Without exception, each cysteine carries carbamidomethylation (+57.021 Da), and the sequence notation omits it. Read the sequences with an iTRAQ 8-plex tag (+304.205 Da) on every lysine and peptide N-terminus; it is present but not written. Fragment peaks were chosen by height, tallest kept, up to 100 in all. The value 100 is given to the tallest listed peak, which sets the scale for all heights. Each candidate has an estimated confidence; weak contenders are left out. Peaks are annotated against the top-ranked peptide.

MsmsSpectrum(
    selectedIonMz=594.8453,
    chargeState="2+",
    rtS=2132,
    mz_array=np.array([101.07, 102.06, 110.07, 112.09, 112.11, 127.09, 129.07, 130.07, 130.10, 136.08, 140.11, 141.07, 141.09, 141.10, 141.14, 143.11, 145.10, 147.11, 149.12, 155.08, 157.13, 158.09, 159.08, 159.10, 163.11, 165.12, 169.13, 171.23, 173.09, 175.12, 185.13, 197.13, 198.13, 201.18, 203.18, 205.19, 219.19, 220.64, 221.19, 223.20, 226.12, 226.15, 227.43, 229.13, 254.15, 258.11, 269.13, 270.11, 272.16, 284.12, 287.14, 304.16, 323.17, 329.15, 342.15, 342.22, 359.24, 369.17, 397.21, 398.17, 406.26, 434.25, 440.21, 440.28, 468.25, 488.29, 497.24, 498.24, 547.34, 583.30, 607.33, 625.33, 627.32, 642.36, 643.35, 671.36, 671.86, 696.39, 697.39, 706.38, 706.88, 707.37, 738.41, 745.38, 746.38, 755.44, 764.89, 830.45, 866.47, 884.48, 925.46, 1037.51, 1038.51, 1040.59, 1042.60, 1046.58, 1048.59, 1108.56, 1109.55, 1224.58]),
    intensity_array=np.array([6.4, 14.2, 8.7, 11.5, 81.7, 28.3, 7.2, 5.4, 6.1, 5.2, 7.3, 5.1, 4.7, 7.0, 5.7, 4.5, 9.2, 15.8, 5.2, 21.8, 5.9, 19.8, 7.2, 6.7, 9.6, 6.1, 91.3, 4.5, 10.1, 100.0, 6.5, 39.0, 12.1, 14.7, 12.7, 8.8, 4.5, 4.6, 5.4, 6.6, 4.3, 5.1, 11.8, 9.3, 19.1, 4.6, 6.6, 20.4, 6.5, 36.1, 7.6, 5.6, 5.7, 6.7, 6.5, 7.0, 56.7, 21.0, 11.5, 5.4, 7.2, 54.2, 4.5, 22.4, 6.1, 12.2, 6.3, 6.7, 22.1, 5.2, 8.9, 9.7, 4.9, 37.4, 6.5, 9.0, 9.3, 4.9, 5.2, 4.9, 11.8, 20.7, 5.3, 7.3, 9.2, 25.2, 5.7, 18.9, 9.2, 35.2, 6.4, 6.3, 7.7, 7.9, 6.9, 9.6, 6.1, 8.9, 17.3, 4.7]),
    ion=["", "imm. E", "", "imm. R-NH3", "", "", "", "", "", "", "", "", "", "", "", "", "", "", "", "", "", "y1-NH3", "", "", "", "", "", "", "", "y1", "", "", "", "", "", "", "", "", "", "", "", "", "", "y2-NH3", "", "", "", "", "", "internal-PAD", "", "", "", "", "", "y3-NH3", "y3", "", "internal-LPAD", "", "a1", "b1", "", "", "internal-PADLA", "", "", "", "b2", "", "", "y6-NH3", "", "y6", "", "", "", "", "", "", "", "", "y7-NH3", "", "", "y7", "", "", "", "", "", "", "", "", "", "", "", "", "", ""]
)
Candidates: {"ELPADLAR": "85%"}
Modified residues: only the fixed ones
Calculated mass: 1187.6817 Da
Precursor mass error: -4.7 ppm
Explained intensity: 32%
Backbone bonds with an ion: 4 of 7
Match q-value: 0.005
Measured neutral mass: 1187.676 Da
Order not shown by the fragments: P3-D5, L6-A7

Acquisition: Taxon: Capra hircus. Sample details: strain: Anhui white goat; material: ovary; itraq mix: prepubertal and pubertal ovaries. Peptides were produced with trypsin as the protease. These spectra were measured on Q Exactive HF.